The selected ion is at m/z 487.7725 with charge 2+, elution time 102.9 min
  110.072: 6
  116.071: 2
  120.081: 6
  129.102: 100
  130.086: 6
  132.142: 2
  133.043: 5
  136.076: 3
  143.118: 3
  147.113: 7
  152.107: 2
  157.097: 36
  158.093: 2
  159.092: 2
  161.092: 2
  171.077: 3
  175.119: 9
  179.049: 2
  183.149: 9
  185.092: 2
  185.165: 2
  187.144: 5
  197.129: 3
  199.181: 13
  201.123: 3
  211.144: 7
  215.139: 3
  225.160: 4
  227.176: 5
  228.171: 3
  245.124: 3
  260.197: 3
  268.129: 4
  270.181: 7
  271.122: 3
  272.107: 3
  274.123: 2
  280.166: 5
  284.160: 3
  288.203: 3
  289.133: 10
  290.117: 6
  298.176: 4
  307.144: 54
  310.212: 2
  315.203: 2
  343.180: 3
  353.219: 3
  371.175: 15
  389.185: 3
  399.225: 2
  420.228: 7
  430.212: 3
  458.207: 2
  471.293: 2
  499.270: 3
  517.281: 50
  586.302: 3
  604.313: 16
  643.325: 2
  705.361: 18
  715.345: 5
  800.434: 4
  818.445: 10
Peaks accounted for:
147.113	y1+
307.144	y2+
420.228	y3+
517.281	y4+
604.313	y5+
705.361	y6+
818.445	y7+
157.097	b1+
270.181	b2+
130.086	y1-NH3+
289.133	y2-H2O+
290.117	y2-NH3+
499.270	y4-H2O+
586.302	y5-H2O+
800.434	y7-H2O+
353.219	b3-H2O+
129.102	a1+
183.149	int(PL-CO)
185.092	int(SP)
187.144	int(LT-CO)
197.129	int(LT-H2O)
211.144	int(PL)
215.139	int(LT)
274.123	int(LC(+57.02))
280.166	int(SPL-H2O)
298.176	int(SPL)
371.175	int(PLC(+57.02))
399.225	int(LTSP)
458.207	int(SPLC(+57.02))
133.043	imm. C(cam)
Putative peptide: (+43.01)-ILTSPLC(+57.02)K [probable, 90%]
Modified residues: carbamylation on the N-terminus and carbamidomethylation on C7 | Formula: C42H75N11O13S | Explained intensity: 78% | Bond coverage: 7 of 7 | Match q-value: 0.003 | Neutral mass: 973.530 Da | Residues the ladder does not order: none

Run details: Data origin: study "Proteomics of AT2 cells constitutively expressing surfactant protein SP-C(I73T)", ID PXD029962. Species sampled: Mus musculus. Sample details: strain: C57BL/6J; material: isolated lung alveolar type 2 cells; genotype: wild type (WT/CreERT). Proteins were proteolysed with trypsin. The spectra come from Q Exactive HF, and fragmentation was by HCD.